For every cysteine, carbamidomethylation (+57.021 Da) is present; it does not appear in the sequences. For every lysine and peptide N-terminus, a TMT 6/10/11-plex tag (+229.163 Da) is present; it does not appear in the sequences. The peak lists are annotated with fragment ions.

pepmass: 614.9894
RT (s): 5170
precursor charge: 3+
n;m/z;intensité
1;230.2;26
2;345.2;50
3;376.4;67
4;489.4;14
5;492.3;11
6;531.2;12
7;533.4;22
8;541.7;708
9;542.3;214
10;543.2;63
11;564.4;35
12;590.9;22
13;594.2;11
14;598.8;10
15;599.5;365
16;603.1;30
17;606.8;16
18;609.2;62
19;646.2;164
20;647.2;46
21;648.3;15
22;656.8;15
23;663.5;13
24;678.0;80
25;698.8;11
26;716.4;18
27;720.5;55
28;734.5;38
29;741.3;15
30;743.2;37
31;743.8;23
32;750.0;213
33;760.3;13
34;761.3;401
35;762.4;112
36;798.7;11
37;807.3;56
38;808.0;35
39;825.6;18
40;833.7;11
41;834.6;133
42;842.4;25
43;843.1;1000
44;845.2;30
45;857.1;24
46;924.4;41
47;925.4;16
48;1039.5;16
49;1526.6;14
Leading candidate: none found

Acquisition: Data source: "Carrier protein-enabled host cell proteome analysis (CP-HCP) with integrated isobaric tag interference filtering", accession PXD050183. The specimen is from Escherichia coli. Cleavage enzyme: trypsin. The instrument was Orbitrap Fusion, and the fragmentation method was CID. Fragment masses are of low resolution, good to about 0.5 m/z.